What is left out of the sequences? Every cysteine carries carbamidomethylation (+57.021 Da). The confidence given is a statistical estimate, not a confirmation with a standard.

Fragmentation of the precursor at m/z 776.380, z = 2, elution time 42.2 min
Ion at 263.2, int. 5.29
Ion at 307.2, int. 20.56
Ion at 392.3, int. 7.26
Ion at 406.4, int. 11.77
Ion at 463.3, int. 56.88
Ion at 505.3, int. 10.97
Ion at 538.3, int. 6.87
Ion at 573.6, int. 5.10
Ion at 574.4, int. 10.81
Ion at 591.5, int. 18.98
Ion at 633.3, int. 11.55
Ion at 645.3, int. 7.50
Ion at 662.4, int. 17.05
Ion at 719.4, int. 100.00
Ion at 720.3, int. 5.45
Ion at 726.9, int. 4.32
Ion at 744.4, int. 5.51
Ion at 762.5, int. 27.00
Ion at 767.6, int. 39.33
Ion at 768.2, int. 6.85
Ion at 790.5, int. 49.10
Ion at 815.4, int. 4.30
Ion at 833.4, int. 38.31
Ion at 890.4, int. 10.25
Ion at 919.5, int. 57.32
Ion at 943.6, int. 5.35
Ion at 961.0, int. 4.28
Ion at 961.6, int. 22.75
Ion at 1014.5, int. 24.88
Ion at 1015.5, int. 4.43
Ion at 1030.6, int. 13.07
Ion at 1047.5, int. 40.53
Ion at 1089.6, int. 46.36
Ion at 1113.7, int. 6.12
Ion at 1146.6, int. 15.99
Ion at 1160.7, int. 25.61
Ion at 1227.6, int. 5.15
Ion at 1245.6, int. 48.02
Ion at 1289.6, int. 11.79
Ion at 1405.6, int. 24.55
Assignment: VYELQEAGAQGVCK
Assignment confidence: very strong
Other candidates: none
Mods: only the fixed ones | Molecular formula: C66H106N18O23S | Theoretical neutral mass: 1550.7399 Da | Matched intensity: 93% | Measured neutral mass: 1550.745 Da | Stretches of unproven order: none
Marked peaks:
| m/z | ion |
|---|---|
| 307.2 | y2 |
| 406.4 | y3 |
| 463.3 | y4 |
| 591.5 | y5 |
| 662.4 | y6 |
| 719.4 | y7 |
| 790.5 | y8 |
| 919.5 | y9 |
| 1047.5 | y10 |
| 1160.7 | y11 |
| 1289.6 | y12 |
| 726.9 | y13++ |
| 263.2 | b2 |
| 392.3 | b3 |
| 505.3 | b4 |
| 633.3 | b5 |
| 762.5 | b6 |
| 833.4 | b7 |
| 890.4 | b8 |
| 961.6 | b9 |
| 1089.6 | b10 |
| 1146.6 | b11 |
| 1245.6 | b12 |
| 1405.6 | b13 |
| 574.4 | y5-NH3 |
| 1030.6 | y10-NH3 |
| 744.4 | b6-H2O |
| 815.4 | b7-H2O |
| 943.6 | b9-H2O |
| 1227.6 | b12-H2O |
| 767.6 | prec-H2O++ |
| 768.2 | prec-NH3++ |
| 720.3 | y7 isotope |

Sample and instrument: Derived from Oncorhynchus mykiss. Conditions of this sample: material: egg; extract: 1% SDS lysate, in-gel trypsin digest. Proteins were subjected to digestion with trypsin. Run on LTQ Orbitrap Elite, fragmented with CID. Low-resolution MS/MS; allow 0.5 m/z on fragment masses.